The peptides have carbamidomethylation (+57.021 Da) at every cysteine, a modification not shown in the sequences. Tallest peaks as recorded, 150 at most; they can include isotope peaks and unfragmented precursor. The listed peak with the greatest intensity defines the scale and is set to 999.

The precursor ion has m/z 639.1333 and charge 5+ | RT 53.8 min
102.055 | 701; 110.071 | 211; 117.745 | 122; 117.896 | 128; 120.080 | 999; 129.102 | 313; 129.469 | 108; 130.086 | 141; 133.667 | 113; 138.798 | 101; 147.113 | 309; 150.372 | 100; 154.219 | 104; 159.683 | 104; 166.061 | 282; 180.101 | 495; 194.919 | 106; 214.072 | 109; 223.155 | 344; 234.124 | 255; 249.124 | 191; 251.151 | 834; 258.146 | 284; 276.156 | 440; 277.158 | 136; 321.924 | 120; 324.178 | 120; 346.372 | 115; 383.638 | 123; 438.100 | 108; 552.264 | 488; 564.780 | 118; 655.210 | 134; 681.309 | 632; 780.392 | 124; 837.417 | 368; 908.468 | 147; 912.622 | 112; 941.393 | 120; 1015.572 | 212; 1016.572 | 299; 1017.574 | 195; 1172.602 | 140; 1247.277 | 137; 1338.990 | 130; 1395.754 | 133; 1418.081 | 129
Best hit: LHYSNIRGRM(+15.99)ESIRWLLAAAGVEFEEK
ID confidence: 0.60
Next best: something unlisted 0.40
Measured neutral mass: 3190.630 Da
Peaks accounted for:
| m/z | ion |
|---|---|
| 102.055 | E immonium |
| 110.071 | H immonium |
| 120.080 | F immonium |
| 129.102 | y1-H2O |
| 130.086 | y1-NH3 |
| 147.113 | y1 |
| 223.155 | a2 |
| 251.151 | b2 |
| 258.146 | y2-H2O |
| 276.156 | y2 |
| 277.158 | y2 M+1 |
| 552.264 | y4 |
| 681.309 | y5 |

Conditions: The sample was obtained from Homo sapiens. Proteins were proteolysed with trypsin. Fragmentation | HCD.